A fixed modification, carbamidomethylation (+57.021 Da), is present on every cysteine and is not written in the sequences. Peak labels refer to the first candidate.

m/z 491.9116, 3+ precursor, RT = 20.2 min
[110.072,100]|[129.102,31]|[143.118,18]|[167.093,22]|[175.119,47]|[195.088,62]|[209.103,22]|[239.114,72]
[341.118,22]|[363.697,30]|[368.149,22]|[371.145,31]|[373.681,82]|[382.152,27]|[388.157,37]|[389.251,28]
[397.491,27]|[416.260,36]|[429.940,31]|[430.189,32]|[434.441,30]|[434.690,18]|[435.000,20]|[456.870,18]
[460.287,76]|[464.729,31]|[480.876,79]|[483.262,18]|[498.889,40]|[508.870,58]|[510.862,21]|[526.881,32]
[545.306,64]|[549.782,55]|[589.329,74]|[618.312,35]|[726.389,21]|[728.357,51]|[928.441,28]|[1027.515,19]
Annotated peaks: [(110.072, "imm(H)"), (175.119, "y1"), (239.114, "b2"), (363.697, "y6^2"), (389.251, "y3"), (460.287, "y4"), (464.729, "y8^2"), (549.782, "y10^2"), (589.329, "y5"), (618.312, "y11^2"), (726.389, "y6"), (928.441, "y8"), (1027.515, "y9")]
Leading candidate: THHAVSDHEATLR (confidence 99%)
PTMs: none | Error: +0.6 ppm | Explained intensity: 39% | Stretches of unproven order: T1-H2, S6-D7, T11-L12

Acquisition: The biological source of the sample is Homo sapiens. The experiment used HCD for fragmentation.